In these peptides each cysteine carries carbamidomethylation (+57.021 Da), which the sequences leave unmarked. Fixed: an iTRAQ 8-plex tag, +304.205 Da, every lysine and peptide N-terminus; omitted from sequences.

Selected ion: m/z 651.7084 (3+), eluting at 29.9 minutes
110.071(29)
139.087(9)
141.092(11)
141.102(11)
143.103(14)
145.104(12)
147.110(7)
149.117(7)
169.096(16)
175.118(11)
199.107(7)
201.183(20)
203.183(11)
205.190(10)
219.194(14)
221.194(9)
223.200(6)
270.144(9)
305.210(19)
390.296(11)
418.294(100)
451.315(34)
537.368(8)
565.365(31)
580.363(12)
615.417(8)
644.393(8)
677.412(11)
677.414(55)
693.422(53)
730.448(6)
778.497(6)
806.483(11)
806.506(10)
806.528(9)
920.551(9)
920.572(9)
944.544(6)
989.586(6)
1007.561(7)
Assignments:
mz,ion
418.294,b1
677.414,y3
693.422,b3
451.315,y1
565.365,b2
305.210,intact tag
169.096,internal-PA
580.363,y2
141.102,internal-PA-CO
806.506,b4
270.144,internal-PAT
920.551,b5
537.368,a2
199.107,internal-TP
ID: LFQLNSPATPEK
Confidence: 0.99
Modifications: only the fixed ones
Precursor mass error: -8.1 ppm
Backbone bonds with an ion: 8 of 11
Source protein: Xanthine dehydrogenase/oxidase (XDH, Q9MYW6)
Organism: Felis catus
Observed mass: 1952.103 Da
Order not fixed by the main ion series: S6-T9

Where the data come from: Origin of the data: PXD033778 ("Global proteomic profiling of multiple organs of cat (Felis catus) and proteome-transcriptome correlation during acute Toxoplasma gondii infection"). Organism: Felis catus. Sample conditions: time: 7 days post-infection. enzyme=trypsin. The instrument in this experiment was TripleTOF 5600.